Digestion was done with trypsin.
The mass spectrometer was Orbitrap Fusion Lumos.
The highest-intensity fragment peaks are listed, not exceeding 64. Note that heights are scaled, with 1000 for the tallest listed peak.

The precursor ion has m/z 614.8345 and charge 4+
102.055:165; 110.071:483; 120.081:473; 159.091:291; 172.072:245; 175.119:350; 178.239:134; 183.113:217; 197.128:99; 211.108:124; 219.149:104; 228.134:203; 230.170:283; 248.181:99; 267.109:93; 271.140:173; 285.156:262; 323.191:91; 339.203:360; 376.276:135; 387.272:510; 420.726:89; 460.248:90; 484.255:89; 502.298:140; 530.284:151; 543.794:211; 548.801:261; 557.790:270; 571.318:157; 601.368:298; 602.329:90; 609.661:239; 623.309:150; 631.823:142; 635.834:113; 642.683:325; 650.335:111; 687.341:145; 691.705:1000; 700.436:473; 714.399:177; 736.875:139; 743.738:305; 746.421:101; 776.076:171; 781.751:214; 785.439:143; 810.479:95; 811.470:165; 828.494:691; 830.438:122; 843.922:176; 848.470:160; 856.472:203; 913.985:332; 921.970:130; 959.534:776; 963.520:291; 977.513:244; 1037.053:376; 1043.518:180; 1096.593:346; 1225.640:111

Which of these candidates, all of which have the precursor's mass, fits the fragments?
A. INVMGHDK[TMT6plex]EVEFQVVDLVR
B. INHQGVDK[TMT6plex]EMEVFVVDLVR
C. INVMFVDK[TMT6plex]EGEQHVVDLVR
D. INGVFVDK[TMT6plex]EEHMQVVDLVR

Best fit: D
The number of matched b and y ions is 10 for A, 8 for B, 8 for C and 22 for D.

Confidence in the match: 0.99
Fragment assignments:
- y15^3+, 691.705
- y8, 959.534
- y7, 828.494
- y3, 387.272
- immonium H, 110.071
- y6, 700.436
- immonium F, 120.081
- y15^2+, 1037.053
- y1, 175.119
- y9, 1096.593
- y13^2+, 913.985
- y14^3+, 642.683
- y17^3+, 743.738
- y5, 601.368
- y14^2+, 963.520
- intact tag, 230.170
- b3, 285.156
- y9^2+, 548.801
- int. NG, 172.072
- y13^3+, 609.661
- y18^3+, 781.751
- y16^4+, 543.794
- b2, 228.134
- y12^2+, 856.472
- int. NGV, 271.140
- y7-17, 811.470
- immonium E, 102.055
- y12^3+, 571.318
- y4, 502.298
- b2-17, 211.108
- y10, 1225.640
- y7-18, 810.479
- int. EH, 267.109